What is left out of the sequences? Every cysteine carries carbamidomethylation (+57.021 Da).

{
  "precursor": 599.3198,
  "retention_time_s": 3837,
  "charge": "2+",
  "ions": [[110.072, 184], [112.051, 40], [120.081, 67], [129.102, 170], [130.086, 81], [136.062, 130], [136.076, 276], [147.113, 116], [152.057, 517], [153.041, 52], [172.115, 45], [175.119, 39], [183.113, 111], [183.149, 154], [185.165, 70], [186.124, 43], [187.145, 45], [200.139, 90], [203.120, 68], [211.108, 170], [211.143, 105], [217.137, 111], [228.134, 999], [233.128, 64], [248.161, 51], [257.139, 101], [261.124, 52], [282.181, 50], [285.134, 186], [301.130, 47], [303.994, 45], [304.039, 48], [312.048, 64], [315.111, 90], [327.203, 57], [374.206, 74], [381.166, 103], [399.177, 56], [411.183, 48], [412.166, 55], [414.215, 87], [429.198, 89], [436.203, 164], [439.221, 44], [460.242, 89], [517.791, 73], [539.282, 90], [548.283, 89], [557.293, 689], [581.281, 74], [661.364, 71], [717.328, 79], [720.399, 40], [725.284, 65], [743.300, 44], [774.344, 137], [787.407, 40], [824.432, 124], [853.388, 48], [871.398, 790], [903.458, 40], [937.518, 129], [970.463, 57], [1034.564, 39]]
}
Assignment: YPLYLHYTK - 0.99
Modifications: none; Molecular formula: C60H84N12O14; Calculated monoisotopic mass: 1196.6230 Da; Error: +1.7 ppm; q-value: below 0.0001
Interpreted peaks:
y1: 147.113
y2: 248.161
y4: 548.283
y5: 661.364
y6: 824.432
y7: 937.518
y8: 1034.564
y8++: 517.791
b2: 261.124
b3: 374.206
b6: 787.407
y1-H2O: 129.102
y1-NH3: 130.086
a2: 233.128
imm H: 110.072
imm Y: 136.076

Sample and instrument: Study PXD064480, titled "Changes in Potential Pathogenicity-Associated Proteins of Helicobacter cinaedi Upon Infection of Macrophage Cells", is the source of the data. Organism(s): Helicobacter cinaedi CCUG 18818 = ATCC BAA-847. Proteins were proteolysed with trypsin. Instrument | Q Exactive HF.